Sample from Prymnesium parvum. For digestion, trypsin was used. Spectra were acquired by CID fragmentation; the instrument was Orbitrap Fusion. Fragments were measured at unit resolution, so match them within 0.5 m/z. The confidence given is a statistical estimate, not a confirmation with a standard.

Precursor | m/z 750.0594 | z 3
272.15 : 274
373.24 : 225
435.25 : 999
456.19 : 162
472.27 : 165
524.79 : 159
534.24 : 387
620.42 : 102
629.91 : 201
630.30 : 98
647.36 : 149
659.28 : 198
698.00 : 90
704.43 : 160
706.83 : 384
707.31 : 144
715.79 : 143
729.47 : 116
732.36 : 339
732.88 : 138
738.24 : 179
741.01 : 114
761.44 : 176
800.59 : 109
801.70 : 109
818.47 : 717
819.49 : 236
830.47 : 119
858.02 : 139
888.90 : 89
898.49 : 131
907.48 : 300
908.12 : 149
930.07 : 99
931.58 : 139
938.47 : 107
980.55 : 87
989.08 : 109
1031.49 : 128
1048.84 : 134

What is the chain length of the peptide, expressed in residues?
Length: 22 residues.

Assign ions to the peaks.
272.15  y2
435.25  y3
534.24  y4
647.36  y5
704.43  y6
761.44  y7
818.47  y8
931.58  y9
888.90  y18(2+)
938.47  y19(2+)
373.24  b3
472.27  b4
729.47  b7
830.47  b8
659.28  b13(2+)
715.79  b14(2+)
801.70  b17(2+)
858.02  b18(2+)
907.48  b19(2+)
989.08  b20(2+)
706.83  b14-H2O(2+)
898.49  b19-H2O(2+)
819.49  y8 isotope

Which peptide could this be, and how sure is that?
VC[Carbamidomethyl]IVGSITGNTNTIGGGLVYPR (0.99)